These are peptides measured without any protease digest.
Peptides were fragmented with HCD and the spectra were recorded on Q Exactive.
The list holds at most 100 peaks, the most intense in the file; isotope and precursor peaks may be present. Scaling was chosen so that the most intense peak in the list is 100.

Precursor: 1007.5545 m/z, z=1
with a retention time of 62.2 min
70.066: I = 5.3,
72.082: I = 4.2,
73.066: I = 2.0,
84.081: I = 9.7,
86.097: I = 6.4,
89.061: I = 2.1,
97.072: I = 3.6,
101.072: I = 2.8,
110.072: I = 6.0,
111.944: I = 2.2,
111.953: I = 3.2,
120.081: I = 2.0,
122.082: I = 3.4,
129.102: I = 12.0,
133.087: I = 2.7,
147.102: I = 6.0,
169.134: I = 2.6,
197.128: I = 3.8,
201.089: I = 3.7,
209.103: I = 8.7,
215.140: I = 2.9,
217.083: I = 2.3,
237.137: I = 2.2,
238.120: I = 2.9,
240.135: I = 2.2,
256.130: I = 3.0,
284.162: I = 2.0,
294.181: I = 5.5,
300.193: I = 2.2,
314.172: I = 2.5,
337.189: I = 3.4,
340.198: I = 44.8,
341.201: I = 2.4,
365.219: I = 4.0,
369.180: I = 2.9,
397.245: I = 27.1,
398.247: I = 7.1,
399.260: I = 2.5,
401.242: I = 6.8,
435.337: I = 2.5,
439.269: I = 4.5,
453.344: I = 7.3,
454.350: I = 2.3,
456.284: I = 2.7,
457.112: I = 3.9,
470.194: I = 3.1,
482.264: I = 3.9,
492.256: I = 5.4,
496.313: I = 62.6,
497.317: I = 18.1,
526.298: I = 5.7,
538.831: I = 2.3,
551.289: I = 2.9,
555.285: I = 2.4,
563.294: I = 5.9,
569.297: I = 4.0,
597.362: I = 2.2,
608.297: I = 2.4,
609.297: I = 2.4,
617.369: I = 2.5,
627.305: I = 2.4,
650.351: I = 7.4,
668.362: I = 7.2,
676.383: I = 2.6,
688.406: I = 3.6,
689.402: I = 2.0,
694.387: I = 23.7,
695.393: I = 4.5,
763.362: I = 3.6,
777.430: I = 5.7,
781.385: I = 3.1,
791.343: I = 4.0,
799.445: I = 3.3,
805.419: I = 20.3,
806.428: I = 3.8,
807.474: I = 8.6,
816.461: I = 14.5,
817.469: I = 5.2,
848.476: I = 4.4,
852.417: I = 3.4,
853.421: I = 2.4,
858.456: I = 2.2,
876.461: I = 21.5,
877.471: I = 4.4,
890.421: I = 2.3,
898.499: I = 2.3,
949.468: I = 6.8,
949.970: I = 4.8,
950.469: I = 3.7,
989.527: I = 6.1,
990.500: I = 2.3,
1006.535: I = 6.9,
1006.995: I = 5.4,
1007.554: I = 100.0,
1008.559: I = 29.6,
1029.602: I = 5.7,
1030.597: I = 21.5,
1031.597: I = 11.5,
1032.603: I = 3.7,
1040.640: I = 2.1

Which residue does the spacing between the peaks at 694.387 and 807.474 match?
The difference is 113.087, which corresponds to leucine or isoleucine (L/I), residue mass 113.084.

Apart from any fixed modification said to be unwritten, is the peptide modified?
The answer is no.

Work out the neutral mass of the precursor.
1006.547 Da, from (m/z − 1.00728) × 1.

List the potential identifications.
{"AELPASVHAL": "99%"}

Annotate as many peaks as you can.
70.066 -> Imm-P; 72.082 -> Imm-V; 86.097 -> Imm-L/I; 110.072 -> Imm-H; 201.089 -> b2; 238.120 -> internal PAS-H2O; 256.130 -> internal PAS; 314.172 -> b3; 340.198 -> y3; 341.201 -> y3 M+1; 439.269 -> y4; 482.264 -> b5; 492.256 -> internal PASVH; 526.298 -> y5; 551.289 -> b6-H2O; 563.294 -> internal PASVHA; 569.297 -> b6; 650.351 -> b7-H2O; 668.362 -> b7; 676.383 -> y7-H2O; 694.387 -> y7; 695.393 -> y7 M+1; 777.430 -> a8; 805.419 -> b8; 806.428 -> b8 M+1; 807.474 -> y8; 858.456 -> b9-H2O; 876.461 -> b9; 877.471 -> b9 M+1; 989.527 -> precursor-H2O; 1007.554 -> precursor; 1008.559 -> precursor M+1

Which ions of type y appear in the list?
y3, y4, y5, y7 and y8.

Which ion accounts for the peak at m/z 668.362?
At m/z 668.362: b7, corresponding to the first 7 residues (AELPASV), charge 1+.

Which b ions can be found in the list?
b2, b3, b5, b6, b7, b8 and b9.